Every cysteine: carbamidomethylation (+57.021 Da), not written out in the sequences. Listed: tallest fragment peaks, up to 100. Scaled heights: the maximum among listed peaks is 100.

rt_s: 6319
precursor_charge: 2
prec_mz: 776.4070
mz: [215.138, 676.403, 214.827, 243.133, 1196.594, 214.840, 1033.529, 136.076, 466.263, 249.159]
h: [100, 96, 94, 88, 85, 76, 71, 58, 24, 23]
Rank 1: ELIYNNEPIGYVK, 0.90
Modified residues: none
Monoisotopic mass: 1550.7981 Da
Precursor error: +0.9 ppm
Explained intensity: 73%
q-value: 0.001
Neutral mass: 1550.799 Da
Order not fixed by the main ion series: E1-L2, N5-E7, P8-I9, G10-K13
Interpreted peaks: 466.263 [y4], 676.403 [y6], 1033.529 [y9], 1196.594 [y10], 243.133 [b2], 215.138 [a2], 136.076 [immonium Y]

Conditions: Source organism: Nautilia sp. PV-1. Sample conditions: strain: PV-1; material: cells; genome: NZ_CP026530. The proteins underwent trypsin digestion. Instrument | Q Exactive HF.